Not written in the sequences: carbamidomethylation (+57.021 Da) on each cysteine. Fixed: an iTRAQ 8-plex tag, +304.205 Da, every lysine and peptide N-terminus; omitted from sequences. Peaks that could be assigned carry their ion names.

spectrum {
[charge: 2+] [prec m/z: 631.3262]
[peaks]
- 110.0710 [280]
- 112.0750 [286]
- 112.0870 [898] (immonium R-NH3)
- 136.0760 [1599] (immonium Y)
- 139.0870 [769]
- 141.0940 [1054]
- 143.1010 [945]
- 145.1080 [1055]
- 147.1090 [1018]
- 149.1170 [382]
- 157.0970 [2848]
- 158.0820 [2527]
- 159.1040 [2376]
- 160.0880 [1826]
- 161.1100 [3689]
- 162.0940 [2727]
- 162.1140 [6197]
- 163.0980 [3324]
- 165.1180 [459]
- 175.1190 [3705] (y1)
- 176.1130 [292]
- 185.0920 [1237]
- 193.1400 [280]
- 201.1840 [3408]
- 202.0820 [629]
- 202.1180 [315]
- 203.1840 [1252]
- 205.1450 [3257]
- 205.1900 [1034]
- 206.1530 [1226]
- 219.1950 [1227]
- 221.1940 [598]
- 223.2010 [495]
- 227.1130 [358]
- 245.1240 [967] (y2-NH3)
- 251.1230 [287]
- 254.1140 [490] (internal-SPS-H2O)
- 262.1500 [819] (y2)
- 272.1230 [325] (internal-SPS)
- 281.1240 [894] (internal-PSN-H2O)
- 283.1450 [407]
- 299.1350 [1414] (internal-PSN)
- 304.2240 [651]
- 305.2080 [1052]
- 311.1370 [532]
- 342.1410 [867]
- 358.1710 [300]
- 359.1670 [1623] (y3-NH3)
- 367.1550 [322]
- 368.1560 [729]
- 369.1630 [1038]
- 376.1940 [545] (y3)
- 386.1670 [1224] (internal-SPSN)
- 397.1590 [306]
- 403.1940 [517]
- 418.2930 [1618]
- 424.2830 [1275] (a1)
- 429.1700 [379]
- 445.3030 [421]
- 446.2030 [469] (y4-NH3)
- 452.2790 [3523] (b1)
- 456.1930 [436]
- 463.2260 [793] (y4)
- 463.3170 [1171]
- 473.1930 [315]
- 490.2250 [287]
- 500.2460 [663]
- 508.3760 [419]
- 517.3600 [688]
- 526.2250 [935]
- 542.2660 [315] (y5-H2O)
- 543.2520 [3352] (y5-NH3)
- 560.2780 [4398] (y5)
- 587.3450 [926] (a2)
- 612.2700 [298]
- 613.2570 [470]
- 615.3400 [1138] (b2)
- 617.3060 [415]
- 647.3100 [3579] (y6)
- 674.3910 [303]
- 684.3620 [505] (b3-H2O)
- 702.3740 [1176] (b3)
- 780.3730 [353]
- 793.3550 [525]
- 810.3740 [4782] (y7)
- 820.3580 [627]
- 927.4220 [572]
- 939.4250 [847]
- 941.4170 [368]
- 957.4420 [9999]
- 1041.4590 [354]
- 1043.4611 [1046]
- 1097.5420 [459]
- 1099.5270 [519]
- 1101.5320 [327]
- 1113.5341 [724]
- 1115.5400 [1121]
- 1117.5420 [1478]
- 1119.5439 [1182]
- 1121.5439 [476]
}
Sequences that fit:
  FYSPSNSR 99%
Mods: only the fixed ones
Molecular formula: C49[13C]7H84N15[15N]O17
Mass error: -2.1 ppm
Bonds covered: 7 of 7
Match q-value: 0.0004
Organism: Phaeodactylum tricornutum
Precursor neutral mass: 1260.638 Da
Residues whose order the peaks leave open: none

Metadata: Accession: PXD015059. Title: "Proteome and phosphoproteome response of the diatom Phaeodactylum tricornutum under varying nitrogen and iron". Source organism: Phaeodactylum tricornutum. Recorded for this sample: material: cells. Protease used: trypsin. What were the spectra measured on? LTQ Orbitrap Velos.